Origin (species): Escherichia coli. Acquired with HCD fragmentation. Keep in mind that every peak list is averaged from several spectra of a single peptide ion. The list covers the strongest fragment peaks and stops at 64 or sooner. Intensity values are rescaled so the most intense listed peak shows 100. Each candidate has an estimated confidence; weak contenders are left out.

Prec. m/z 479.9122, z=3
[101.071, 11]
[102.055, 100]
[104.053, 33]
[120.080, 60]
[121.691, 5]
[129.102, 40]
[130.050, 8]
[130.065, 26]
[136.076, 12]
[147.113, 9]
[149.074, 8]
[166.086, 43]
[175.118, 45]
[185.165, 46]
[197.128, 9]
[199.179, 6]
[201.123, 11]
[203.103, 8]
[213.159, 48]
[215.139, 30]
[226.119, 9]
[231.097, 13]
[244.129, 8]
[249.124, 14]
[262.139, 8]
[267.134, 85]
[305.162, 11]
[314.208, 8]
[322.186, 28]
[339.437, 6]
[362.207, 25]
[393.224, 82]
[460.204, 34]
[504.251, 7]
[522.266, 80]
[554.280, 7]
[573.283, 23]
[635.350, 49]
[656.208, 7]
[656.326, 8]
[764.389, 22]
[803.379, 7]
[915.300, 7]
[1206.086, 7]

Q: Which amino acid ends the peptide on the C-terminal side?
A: It is arginine (R).

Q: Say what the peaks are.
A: 102.055 is E immonium, 393.224 is y3, 522.266 is y4, 120.080 is F immonium, 635.350 is y5, 175.118 is y1, 460.204 is b4, 215.139 is internal IT, 322.186 is y2, 573.283 is b5, 764.389 is y6, 231.097 is internal TE, 305.162 is y2-17, 226.119 is b2-18, 197.128 is internal IT-18, 244.129 is b2, 203.103 is internal TE-28, 656.326 is b6-18, 504.251 is y4-18, 803.379 is b7

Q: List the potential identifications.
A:
1. DKTDITELEAFR, probability 99%